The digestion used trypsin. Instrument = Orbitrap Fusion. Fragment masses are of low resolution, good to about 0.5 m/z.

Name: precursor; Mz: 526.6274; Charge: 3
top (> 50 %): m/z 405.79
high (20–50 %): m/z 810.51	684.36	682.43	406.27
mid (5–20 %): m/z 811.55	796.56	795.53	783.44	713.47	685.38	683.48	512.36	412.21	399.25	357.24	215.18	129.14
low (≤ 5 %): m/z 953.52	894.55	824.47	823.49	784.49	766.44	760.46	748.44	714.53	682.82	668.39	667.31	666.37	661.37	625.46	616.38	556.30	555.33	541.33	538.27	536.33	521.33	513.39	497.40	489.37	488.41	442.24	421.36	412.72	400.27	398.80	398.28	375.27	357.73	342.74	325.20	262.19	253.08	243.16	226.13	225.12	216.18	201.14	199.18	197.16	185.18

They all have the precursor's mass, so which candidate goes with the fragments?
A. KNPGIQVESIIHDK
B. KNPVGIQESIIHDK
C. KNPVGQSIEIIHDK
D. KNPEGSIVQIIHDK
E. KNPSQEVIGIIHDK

KNPSQEVIGIIHDK, labeled E. How many b and y ions does each candidate match? 9 for A, 9 for B, 10 for C, 8 for D and 15 for E.

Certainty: confident, 99%
Ions assigned:
m/z 262.19: y2
m/z 399.25: y3
m/z 625.46: y5
m/z 682.43: y6
m/z 795.53: y7
m/z 398.28: y7(2+)
m/z 894.55: y8
m/z 243.16: b2
m/z 555.33: b5
m/z 684.36: b6
m/z 342.74: b6(2+)
m/z 783.44: b7
m/z 953.52: b9
m/z 129.14: y1-H2O
m/z 225.12: b2-H2O
m/z 667.31: b6-NH3
m/z 766.44: b7-NH3
m/z 215.18: a2
m/z 400.27: y3 isotope
m/z 685.38: b6 isotope
m/z 784.49: b7 isotope
m/z 796.56: y7 isotope